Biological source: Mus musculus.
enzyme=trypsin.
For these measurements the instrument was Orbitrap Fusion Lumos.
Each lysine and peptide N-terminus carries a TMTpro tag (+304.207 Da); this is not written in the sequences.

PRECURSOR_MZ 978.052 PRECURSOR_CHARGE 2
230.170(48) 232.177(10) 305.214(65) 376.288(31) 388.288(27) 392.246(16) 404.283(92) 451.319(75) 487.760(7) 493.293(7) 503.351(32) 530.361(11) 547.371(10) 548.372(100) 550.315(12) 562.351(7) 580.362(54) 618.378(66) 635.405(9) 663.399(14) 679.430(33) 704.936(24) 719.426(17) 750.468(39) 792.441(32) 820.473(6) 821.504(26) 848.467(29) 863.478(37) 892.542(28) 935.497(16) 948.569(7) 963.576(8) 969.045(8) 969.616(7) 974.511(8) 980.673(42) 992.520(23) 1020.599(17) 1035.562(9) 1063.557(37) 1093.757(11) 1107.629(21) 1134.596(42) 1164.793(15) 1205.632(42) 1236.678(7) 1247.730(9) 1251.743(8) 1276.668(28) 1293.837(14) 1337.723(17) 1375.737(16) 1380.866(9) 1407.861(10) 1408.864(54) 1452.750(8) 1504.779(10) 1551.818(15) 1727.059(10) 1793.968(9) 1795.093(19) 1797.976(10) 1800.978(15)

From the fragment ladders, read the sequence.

The precursor at m/z 978.052, charge 2+, has a neutral mass of 1954.089 Da.

y ions read from the C-terminal end; the starting point is water plus a proton (19.018):
y1 451.319: +432.301 = K(+304.21)
y2 580.362: +129.043 = E
y3 679.430: +99.068 = V
y4 750.468: +71.038 = A
y5 821.504: +71.036 = A
y6 892.542: +71.038 = A
y7 963.576: +71.034 = A
y8 1020.599: +57.023 = G
y9 1107.629: +87.030 = S
y10 1236.678: +129.049 = E
y11 1337.723: +101.045 = T
y12 1452.750: +115.027 = D
y13 1551.818: +99.068 = V
From the final y ion to the full peptide (MH+): 403.28 = V with the terminal +304.21

Reading from the N-terminal end, the b series starts at a proton (1.007):
b1 404.283: +403.276 = V with the terminal +304.21
b2 503.351: +99.068 = V
b3 618.378: +115.027 = D
b4 719.426: +101.048 = T
b5 848.467: +129.041 = E
b6 935.497: +87.030 = S
b7 992.520: +57.023 = G
b8 1063.557: +71.037 = A
b9 1134.596: +71.039 = A
b10 1205.632: +71.036 = A
b11 1276.668: +71.036 = A
b12 1375.737: +99.069 = V
b13 1504.779: +129.042 = E
Remaining mass between the last b ion and MH+ - H2O: 432.31 = K(+304.21)

The peptide comes out as VVDTESGAAAAVEK, calculated mass 1954.087 Da.

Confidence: 0.99
Ion assignments: 305.214: cleaved tag, 376.288: a1+, 404.283: b1+, 451.319: y1+, 503.351: b2+, 562.351: y2-H2O+, 580.362: y2+, 618.378: b3+, 679.430: y3+, 719.426: b4+, 750.468: y4+, 820.473: a5+, 821.504: y5+, 848.467: b5+, 892.542: y6+, 935.497: b6+, 963.576: y7+, 969.045: parent-H2O++, 974.511: b7-H2O+, 992.520: b7+, 1020.599: y8+, 1035.562: a8+, 1063.557: b8+, 1107.629: y9+, 1134.596: b9+, 1205.632: b10+, 1236.678: y10+, 1276.668: b11+, 1337.723: y11+, 1375.737: b12+, 1452.750: y12+, 1504.779: b13+, 1551.818: y13+